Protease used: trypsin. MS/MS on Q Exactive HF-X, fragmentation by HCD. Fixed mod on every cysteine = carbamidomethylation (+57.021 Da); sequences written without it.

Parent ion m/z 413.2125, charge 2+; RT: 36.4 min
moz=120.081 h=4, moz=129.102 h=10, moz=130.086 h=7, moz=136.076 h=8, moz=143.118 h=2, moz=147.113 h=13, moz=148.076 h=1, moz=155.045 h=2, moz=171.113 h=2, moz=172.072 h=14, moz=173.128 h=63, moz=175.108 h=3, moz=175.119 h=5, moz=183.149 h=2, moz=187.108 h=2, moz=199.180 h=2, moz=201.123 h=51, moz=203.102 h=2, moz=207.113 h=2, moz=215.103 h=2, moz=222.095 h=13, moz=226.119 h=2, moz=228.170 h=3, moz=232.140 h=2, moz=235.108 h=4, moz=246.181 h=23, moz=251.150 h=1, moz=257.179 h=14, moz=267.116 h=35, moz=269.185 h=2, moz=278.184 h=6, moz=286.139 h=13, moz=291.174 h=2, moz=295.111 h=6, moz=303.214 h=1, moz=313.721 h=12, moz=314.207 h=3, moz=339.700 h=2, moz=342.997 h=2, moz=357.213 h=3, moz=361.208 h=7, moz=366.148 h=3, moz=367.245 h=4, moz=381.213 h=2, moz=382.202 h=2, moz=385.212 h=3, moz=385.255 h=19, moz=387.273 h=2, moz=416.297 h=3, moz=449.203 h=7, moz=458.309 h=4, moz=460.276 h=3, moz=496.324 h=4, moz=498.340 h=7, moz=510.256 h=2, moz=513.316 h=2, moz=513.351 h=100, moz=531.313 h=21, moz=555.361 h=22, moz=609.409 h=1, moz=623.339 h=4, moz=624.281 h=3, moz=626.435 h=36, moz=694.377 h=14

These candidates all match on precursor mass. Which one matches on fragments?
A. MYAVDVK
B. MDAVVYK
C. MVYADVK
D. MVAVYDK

A, i.e. MYAVDVK.

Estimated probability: 99%
What each peak is: 267.116 a2 | 246.181 y2 | 531.313 y5 | 694.377 y6 | 286.139 AVD internal | 147.113 y1 | 129.102 y1-18 | 136.076 immonium Y | 449.203 YAVD internal | 130.086 y1-17 | 361.208 y3 | 295.111 b2 | 460.276 y4 | 366.148 b3 | 228.170 y2-18